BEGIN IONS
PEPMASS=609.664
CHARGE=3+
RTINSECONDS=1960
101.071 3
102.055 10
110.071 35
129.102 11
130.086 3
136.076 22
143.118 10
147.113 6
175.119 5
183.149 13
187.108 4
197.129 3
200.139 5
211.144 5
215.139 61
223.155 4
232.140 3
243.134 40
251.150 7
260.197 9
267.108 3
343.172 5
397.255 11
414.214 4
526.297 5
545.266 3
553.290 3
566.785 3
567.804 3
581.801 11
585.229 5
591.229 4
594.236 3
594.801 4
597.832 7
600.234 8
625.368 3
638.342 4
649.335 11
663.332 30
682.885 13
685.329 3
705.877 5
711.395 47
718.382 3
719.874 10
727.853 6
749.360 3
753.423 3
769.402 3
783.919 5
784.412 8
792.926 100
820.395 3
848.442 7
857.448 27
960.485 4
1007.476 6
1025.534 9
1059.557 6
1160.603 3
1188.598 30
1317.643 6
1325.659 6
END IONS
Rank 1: LEYGGLGREVQVEHIK
Probability correct: 0.99
PTMs: none
Elemental formula: C81H131N23O25
Monoisotopic mass: 1825.9686 Da
Backbone bonds with an ion: 11 of 15
Protein: Carboxymethylenebutenolidase homolog (CMBL, Q96DG6)
Protein positions: 16-31
Stretches of unproven order: G5-L6, G7-V10
Ions assigned:
y1+: 147.113
y2+: 260.197
y3+: 397.255
y4+: 526.297
y5+: 625.368
y6+: 753.423
y10++: 597.832
y12++: 682.885
y13++: 711.395
y14++: 792.926
y15++: 857.448
b2+: 243.134
y1-H2O+: 129.102
y1-NH3+: 130.086
y14-H2O++: 783.919
y15-H2O++: 848.442
a2+: 215.139
int(HI-CO): 223.155
int(HI): 251.150
int(EH): 267.108
int(GRE): 343.172
Imm-Q: 101.071
Imm-E: 102.055
Imm-H: 110.071
Imm-Y: 136.076

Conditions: Sample source (organism): Homo sapiens. Protein digestion was performed with trypsin. Data were collected with HCD fragmentation on Q Exactive.